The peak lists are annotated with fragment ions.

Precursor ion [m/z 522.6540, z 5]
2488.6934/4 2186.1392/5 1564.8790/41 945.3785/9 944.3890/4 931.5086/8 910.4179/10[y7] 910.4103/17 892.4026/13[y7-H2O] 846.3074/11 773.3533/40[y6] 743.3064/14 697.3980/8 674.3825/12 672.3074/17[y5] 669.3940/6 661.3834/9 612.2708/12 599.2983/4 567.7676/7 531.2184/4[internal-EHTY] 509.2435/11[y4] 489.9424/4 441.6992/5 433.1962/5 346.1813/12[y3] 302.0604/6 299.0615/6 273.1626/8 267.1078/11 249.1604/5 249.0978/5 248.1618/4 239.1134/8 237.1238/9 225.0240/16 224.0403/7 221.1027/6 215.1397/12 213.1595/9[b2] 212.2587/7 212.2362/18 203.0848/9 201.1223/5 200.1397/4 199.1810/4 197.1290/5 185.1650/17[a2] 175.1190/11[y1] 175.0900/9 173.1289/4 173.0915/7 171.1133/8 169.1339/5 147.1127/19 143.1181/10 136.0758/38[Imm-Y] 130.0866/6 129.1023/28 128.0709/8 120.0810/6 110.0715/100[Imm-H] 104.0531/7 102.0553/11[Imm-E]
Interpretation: VLEHTYEHVDYISLHTYYGNR
How sure: fairly high
Not ruled out: none close
Elemental formula: C119H169N31O36
Mass error: -0.4 ppm
Intensity explained: 39%
Bonds covered: 7 of 20
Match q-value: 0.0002
Protein: Intracellular exo-alpha-(1->5)-L-arabinofuranosidase 1 (abfA, P94531)
Neutral mass: 2608.234 Da
Order not shown by the fragments: V1-L2, E3-L14, G19-N20

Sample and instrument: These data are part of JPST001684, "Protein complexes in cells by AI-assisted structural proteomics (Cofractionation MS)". Sample source (organism): Bacillus subtilis subsp. subtilis str. 168. Experimental condition: strain: 168. Cleaved with trypsin. Measurements were performed with Q Exactive as the instrument.